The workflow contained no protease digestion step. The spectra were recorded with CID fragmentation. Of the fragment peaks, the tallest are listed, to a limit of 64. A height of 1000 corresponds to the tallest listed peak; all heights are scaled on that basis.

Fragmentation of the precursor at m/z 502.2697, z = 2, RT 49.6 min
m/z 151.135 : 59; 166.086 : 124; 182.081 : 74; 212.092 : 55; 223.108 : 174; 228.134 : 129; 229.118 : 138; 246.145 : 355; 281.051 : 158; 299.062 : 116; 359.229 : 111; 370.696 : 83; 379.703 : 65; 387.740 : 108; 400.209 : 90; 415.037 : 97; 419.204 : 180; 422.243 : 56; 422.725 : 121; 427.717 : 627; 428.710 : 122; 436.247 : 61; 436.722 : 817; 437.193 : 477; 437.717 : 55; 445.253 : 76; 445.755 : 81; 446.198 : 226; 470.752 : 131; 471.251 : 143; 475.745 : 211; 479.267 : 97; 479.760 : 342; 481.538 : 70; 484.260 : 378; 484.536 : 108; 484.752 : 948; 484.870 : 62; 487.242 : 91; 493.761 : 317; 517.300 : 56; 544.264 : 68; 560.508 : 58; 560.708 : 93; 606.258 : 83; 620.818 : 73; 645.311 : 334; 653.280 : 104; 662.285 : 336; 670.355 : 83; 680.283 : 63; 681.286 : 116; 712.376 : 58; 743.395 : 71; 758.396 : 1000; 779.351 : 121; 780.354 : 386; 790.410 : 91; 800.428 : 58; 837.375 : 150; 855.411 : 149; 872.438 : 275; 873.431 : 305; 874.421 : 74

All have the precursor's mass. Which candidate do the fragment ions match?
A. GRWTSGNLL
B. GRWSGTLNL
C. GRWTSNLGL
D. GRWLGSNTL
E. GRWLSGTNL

B, namely GRWSGTLNL. b and y ions matched in the spectrum: 6 for A, 12 for B, 4 for C, 4 for D and 7 for E.

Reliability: 0.99
Assignments: 246.145 (y2); 359.229 (y3); 517.300 (y5); 790.410 (y7); 400.209 (b3); 487.242 (b4); 544.264 (b5); 645.311 (b6); 758.396 (b7); 379.703 (b7++); 872.438 (b8); 436.722 (b8++); 228.134 (y2-H2O); 229.118 (y2-NH3); 370.696 (b7-H2O++); 855.411 (b8-NH3); 427.717 (b8-H2O++); 493.761 (parent-NH3++)